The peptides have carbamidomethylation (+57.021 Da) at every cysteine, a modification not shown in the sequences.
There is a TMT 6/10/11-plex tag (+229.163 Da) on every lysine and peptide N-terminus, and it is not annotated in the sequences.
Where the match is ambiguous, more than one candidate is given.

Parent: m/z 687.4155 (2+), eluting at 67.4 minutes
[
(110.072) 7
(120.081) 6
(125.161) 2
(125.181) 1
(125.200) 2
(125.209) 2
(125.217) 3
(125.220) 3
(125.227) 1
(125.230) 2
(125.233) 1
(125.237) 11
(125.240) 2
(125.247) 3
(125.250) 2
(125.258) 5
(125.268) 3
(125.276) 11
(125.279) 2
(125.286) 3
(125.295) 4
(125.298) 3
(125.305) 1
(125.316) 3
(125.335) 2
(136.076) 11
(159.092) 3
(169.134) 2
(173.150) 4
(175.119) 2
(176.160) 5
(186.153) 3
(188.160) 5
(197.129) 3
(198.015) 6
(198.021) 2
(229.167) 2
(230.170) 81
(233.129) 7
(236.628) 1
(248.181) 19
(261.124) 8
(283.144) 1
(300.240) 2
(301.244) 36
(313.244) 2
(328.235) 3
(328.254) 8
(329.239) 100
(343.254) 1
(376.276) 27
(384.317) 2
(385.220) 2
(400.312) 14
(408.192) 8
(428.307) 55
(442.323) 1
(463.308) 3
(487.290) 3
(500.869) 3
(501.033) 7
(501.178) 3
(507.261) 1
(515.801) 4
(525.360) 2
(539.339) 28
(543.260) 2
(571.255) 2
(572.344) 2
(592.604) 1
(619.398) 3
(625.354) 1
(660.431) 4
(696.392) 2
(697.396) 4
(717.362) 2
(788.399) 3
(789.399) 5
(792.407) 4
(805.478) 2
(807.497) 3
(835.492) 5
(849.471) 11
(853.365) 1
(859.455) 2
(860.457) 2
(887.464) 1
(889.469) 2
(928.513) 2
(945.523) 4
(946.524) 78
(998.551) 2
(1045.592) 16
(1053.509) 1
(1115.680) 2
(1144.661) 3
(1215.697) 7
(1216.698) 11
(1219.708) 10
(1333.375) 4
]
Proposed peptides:
#1 VVPYFYK, strong
PTMs: only the fixed ones | Precursor mass error: +0.3 ppm | Bonds covered: 5 of 6 | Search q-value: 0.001 | Protein match: Glutathione S-transferase omega (gsto1, A0A8C4ZNN9) | Protein positions: 121-127
Matched peaks:
m/z 329.239: b1
m/z 230.170: tag ion
m/z 946.524: y5
m/z 428.307: b2
m/z 301.244: a1
m/z 539.339: y2
m/z 376.276: y1
m/z 1045.592: y6
m/z 400.312: a2
m/z 849.471: y4
m/z 136.076: imm(Y)
m/z 261.124: internal PY
m/z 408.192: internal PYF
m/z 233.129: internal PY-CO
m/z 120.081: imm(F)
m/z 835.492: b5
m/z 807.497: a5
m/z 197.129: internal VP
m/z 571.255: internal PYFY
m/z 169.134: internal VP-CO
m/z 998.551: b6
m/z 525.360: b3
m/z 507.261: internal VPYF

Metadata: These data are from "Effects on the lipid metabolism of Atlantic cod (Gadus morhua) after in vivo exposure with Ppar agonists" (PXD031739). Sample from Gadus morhua. Juvenile male Atlantic cod were injected with the Ppar agonists WY-14,643 or GW501516 at low and high dose, or with solvent control. Liver proteomics with TMT 10-plex labelling was used to study effects on lipid metabolism. Sample conditions: material: liver. Protein cleavage by trypsin. Measured on Q Exactive (HCD).